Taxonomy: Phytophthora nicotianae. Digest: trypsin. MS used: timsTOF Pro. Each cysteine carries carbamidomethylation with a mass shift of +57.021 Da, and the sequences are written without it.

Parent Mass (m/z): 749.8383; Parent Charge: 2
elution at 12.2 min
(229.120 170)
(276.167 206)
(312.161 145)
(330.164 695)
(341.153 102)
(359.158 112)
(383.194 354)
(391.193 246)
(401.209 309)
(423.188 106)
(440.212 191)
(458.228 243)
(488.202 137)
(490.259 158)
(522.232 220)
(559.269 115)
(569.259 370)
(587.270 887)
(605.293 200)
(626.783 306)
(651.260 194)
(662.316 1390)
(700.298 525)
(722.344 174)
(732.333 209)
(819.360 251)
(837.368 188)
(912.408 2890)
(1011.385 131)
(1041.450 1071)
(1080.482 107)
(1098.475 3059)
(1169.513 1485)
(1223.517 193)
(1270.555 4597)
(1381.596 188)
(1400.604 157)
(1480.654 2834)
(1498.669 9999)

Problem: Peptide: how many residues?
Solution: Length: 14 residues.

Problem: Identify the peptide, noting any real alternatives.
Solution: VETAGEYSGDVDTR 99%

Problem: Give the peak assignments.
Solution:
b2	229.120
y2	276.167
b3-H2O	312.161
b3	330.164
internal-ETAG	359.158
b4-H2O	383.194
y3	391.193
b4	401.209
b5-H2O	440.212
b5	458.228
y4	490.259
b6-H2O	569.259
b6	587.270
y5	605.293
y12-H2O++	626.783
y6	662.316
y13++	700.298
b7-H2O	732.333
b8-H2O	819.360
b8	837.368
y8	912.408
y9	1041.450
y10	1098.475
y11	1169.513
b12	1223.517
y12	1270.555
y13-H2O	1381.596
parent	1498.669

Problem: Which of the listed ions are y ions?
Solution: y2, y3, y4, y5, y6, y8, y9, y10, y11, y12 and y13.

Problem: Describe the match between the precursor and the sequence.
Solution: Computed m/z 749.8364, giving +2.5 ppm error.

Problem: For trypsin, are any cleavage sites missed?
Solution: None.

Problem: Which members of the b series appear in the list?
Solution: b2, b3, b4, b5, b6, b8 and b12.